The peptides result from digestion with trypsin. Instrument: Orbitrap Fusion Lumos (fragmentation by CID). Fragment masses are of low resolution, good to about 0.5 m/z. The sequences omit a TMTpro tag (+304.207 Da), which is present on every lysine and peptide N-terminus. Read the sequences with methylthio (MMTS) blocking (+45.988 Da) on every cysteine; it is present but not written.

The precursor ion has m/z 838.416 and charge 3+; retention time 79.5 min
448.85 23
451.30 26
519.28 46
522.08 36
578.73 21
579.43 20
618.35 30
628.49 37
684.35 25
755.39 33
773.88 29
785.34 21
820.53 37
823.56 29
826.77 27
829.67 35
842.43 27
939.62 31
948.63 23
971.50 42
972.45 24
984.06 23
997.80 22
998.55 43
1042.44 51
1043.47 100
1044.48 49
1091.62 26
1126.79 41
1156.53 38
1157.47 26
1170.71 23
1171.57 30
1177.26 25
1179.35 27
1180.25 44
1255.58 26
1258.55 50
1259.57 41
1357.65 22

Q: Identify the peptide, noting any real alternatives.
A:
1) ESYTEEIVSEAESHVSGISR	99%

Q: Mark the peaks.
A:
| m/z | ion |
|---|---|
| 519.28 | y5 |
| 522.08 | y10++ |
| 578.73 | b7++ |
| 618.35 | y6 |
| 628.49 | b8++ |
| 684.35 | b3 |
| 755.39 | y7 |
| 785.34 | b4 |
| 842.43 | y8 |
| 939.62 | b14-H2O++ |
| 948.63 | b14++ |
| 971.50 | y9 |
| 972.45 | y9 iso1 |
| 997.80 | b15++ |
| 1042.44 | y10 |
| 1043.47 | b6 |
| 1044.48 | b6 iso1 |
| 1126.79 | b18++ |
| 1156.53 | b7 |
| 1157.47 | b7 iso1 |
| 1171.57 | y11 |
| 1255.58 | b8 |
| 1258.55 | y12 |
| 1259.57 | y12 iso1 |
| 1357.65 | y13 |

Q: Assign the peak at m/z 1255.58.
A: m/z 1255.58 represents b8, namely the first 8 residues (ESYTEEIV), charge 1+.